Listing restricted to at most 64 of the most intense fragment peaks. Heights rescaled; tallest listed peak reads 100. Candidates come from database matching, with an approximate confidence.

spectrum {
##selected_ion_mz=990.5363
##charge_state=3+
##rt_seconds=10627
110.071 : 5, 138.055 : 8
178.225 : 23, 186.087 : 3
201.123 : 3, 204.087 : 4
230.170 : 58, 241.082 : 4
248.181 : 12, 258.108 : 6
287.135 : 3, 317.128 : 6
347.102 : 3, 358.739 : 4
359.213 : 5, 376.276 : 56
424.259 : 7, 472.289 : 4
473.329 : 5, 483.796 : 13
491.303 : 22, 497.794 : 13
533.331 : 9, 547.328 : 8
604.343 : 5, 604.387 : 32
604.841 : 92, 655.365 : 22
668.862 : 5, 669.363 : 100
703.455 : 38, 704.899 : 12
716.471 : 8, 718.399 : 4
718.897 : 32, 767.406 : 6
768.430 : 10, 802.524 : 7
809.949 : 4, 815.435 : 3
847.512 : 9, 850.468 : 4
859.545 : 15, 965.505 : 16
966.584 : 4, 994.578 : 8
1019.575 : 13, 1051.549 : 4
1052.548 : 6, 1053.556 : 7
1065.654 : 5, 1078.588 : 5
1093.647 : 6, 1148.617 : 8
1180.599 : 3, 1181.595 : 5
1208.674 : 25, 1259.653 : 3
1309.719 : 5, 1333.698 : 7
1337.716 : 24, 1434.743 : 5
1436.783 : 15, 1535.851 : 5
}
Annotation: 186.087 is GQ internal, 201.123 is VT internal, 230.170 is whole tag, 258.108 is QE internal, 287.135 is TGQ internal, 317.128 is C[Carbamidomethyl]GV internal, 347.102 is EC[Carbamidomethyl]G internal, 358.739 is b2^2, 359.213 is b1, 376.276 is y1, 424.259 is b3^2, 491.303 is y2, 497.794 is b4^2, 547.328 is b5^2, 604.387 is y3, 604.841 is b6^2, 669.363 is b7^2, 703.455 is y4, 716.471 is b2, 718.897 is b8^2, 767.406 is y12^2, 768.430 is b9^2, 802.524 is y5, 809.949 is b10-H2O^2, 847.512 is b3, 859.545 is y6, 966.584 is a4, 994.578 is b4, 1019.575 is y7, 1065.654 is a5, 1093.647 is b5, 1148.617 is y8, 1208.674 is b6, 1259.653 is y9-NH3, 1309.719 is a7, 1333.698 is y10, 1337.716 is b7, 1434.743 is y11, 1436.783 is b8, 1535.851 is b9
Proposed sequence: [TMT6plex]-EK[TMT6plex]MFVDEVVTGQEC[Carbamidomethyl]GVVLDK[TMT6plex]
Confidence in the match: 0.99
Modifications: a TMT 6/10/11-plex tag on the N-terminus, a TMT 6/10/11-plex tag on K2, carbamidomethylation on C14 and a TMT 6/10/11-plex tag on K20 | Calculated mass: 2968.5858 Da | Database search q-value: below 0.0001 | Source protein: Alanine--tRNA ligase, cytoplasmic (Aars1, Q8BGQ7) | Location: 512-531 | Species: Mus musculus | Stretches of unproven order: G11-Q12

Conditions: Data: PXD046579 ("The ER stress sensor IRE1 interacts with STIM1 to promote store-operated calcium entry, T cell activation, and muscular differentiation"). Taxon: Mus musculus. Sample conditions: strain: mouse embryonic fibroblasts; material: cells; medium: 25 mM glucose medium; extract: Fe-NTA phosphopeptide enrichment; mixed genotypes: IRE1 knockout and IRE1 knockout with IRE1-HA re-expression. Proteins were proteolysed with trypsin. These are HCD spectra acquired on Orbitrap Fusion Lumos.